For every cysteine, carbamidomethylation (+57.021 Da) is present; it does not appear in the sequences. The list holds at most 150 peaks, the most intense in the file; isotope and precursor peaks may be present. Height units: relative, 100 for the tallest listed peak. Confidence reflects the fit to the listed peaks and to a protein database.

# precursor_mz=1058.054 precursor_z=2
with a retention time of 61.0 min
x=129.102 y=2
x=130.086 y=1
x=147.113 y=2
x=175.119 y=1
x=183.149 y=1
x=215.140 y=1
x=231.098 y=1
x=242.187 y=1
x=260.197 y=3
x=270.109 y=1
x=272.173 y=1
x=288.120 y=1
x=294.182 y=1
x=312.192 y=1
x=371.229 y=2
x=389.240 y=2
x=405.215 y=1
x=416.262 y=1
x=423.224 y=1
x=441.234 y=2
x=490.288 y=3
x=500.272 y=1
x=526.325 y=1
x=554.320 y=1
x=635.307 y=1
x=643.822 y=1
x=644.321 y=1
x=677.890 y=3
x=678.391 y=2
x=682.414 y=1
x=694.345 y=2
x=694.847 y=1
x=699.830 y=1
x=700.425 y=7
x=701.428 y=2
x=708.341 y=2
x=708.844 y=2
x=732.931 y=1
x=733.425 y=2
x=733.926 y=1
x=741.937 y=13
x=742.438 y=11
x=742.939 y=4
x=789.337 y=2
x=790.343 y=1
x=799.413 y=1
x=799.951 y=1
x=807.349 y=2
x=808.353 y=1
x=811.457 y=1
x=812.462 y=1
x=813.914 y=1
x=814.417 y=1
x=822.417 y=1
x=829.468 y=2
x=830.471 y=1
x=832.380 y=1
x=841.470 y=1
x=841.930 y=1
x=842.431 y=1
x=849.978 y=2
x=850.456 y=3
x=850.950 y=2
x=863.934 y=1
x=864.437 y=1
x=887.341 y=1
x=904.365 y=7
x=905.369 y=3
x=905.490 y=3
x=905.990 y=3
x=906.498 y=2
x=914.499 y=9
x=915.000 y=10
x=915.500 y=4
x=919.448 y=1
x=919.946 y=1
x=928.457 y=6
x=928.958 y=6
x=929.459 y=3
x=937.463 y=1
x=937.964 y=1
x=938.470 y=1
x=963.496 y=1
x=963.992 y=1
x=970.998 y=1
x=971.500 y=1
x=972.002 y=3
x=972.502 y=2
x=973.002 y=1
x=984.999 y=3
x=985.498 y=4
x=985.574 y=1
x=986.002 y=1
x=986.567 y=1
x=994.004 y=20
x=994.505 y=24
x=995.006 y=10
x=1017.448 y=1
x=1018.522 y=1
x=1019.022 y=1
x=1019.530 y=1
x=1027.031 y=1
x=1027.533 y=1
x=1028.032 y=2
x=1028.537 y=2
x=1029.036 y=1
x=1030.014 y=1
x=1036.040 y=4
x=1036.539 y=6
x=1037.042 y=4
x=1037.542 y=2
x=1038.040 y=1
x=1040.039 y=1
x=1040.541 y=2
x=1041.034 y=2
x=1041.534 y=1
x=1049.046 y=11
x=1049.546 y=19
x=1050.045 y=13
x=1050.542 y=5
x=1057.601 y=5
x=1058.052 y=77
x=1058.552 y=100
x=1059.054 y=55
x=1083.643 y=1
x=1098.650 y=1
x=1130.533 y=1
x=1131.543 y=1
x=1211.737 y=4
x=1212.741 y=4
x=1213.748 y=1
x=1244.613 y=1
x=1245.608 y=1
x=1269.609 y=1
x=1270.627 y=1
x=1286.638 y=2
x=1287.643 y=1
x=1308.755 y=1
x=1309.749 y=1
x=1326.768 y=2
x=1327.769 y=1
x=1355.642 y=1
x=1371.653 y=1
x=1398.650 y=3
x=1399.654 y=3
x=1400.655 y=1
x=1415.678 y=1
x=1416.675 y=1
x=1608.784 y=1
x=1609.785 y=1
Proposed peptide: ATDETDRDIIREPLTELK - 0.99
Elemental formula: C89H151N25O34; Calculated mass: 2114.0855 Da; Bond coverage: 14 of 17; Protein's organism: Homo sapiens; Neutral mass: 2114.093 Da; Order not fixed by the main ion series: A1-T2, T5-D6, P13-L14
Peak annotations: [(147.113, "y1"), (260.197, "y2"), (389.240, "y3"), (490.288, "y4"), (700.425, "y6"), (829.468, "y7"), (985.574, "y8"), (1098.650, "y9"), (1211.737, "y10"), (1326.768, "y11"), (741.937, "y12^2"), (849.978, "y14^2"), (914.499, "y15^2"), (972.002, "y16^2"), (288.120, "b3"), (789.337, "b7"), (904.365, "b8"), (1017.448, "b9"), (1130.533, "b10"), (1286.638, "b11"), (643.822, "b11^2"), (1415.678, "b12"), (708.341, "b12^2"), (863.934, "b15^2"), (928.457, "b16^2"), (984.999, "b17^2"), (129.102, "y1-H2O"), (130.086, "y1-NH3"), (242.187, "y2-H2O"), (371.229, "y3-H2O"), (682.414, "y6-H2O"), (811.457, "y7-H2O"), (1308.755, "y11-H2O"), (1309.749, "y11-NH3"), (732.931, "y12-H2O^2"), (733.425, "y12-NH3^2"), (905.490, "y15-H2O^2"), (963.496, "y16-NH3^2"), (270.109, "b3-H2O"), (887.341, "b8-NH3"), (1269.609, "b11-NH3"), (635.307, "b11-NH3^2"), (1398.650, "b12-NH3"), (699.830, "b12-NH3^2"), (1608.784, "b14-NH3"), (919.448, "b16-H2O^2"), (1049.046, "parent-H2O^2"), (1049.546, "parent-NH3^2"), (1058.052, "parent^2"), (215.140, "internal LT"), (231.098, "internal ET"), (294.182, "internal PLT-H2O"), (312.192, "internal PLT"), (441.234, "internal EPLT"), (554.320, "internal PLTEL"), (644.321, "b11^2 M+1"), (701.428, "y6 M+1"), (708.844, "b12^2 M+1"), (733.926, "y12-NH3^2 M+1"), (742.438, "y12^2 M+1"), (742.939, "y12^2 M+2"), (790.343, "b7 M+1"), (812.462, "y7-H2O M+1"), (830.471, "y7 M+1"), (864.437, "b15^2 M+1"), (905.369, "b8 M+1"), (905.990, "y15-H2O^2 M+1"), (906.498, "y15-H2O^2 M+2"), (915.000, "y15^2 M+1"), (915.500, "y15^2 M+2"), (919.946, "b16-H2O^2 M+1"), (928.958, "b16^2 M+1"), (929.459, "b16^2 M+2"), (963.992, "y16-NH3^2 M+1"), (972.502, "y16^2 M+1"), (973.002, "y16^2 M+2"), (985.498, "b17^2 M+1"), (986.002, "b17^2 M+2"), (1050.045, "parent-NH3^2 M+1"), (1050.542, "parent-NH3^2 M+2"), (1058.552, "parent^2 M+1"), (1059.054, "parent^2 M+2"), (1131.543, "b10 M+1"), (1212.741, "y10 M+1"), (1213.748, "y10 M+2"), (1287.643, "b11 M+1"), (1327.769, "y11 M+1"), (1399.654, "b12-NH3 M+1"), (1400.655, "b12-NH3 M+2"), (1416.675, "b12 M+1"), (1609.785, "b14-NH3 M+1")]

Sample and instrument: This sample is of Homo sapiens origin. The sample: clinical group: histologically normal; time: fetal; material: brain; extract: basic reversed-phase peptide fractionation; method: basic reversed-phase fractionation, LTQ Orbitrap Elite; fraction: 20. Enzyme: trypsin. Fragmentation type: HCD.